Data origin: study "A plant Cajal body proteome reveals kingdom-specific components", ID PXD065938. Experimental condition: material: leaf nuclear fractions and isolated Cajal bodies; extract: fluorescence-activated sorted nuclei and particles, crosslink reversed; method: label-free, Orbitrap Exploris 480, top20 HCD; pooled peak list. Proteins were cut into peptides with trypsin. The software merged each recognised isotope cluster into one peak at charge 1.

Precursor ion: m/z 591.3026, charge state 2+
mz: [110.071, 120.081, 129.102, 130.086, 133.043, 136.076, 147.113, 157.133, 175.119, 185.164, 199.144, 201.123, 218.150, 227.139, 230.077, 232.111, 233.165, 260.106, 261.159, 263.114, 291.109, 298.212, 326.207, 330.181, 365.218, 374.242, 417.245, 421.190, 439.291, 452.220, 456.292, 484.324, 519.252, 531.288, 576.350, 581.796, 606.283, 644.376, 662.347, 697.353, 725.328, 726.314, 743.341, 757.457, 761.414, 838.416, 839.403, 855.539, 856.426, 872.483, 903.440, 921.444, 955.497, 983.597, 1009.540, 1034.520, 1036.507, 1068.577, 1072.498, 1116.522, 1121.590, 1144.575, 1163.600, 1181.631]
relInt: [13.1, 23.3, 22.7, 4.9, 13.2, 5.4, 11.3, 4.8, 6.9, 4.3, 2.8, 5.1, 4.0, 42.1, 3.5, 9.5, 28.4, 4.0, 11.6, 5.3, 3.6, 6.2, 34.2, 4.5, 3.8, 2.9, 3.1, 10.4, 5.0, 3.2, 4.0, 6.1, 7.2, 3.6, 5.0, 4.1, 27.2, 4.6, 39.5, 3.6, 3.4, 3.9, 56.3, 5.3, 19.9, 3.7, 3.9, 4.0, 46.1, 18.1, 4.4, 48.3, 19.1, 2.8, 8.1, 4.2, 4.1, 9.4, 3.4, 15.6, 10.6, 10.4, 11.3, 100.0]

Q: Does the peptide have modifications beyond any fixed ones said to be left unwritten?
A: Yes, modified as follows: carbamidomethylation on C3.

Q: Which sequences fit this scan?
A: {"FLC[Carbamidomethyl]VTGSAQAK": 0.99}

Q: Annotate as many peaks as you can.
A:
147.113,y1
218.150,y2
417.245,y4
662.347,y7
761.414,y8
921.444,y9
1034.520,y10
261.159,b2
421.190,b3
129.102,y1-H2O
130.086,y1-NH3
201.123,y2-NH3
903.440,y9-H2O
452.220,y9-H2O++
233.165,a2
120.081,immonium F
133.043,immonium C(cam)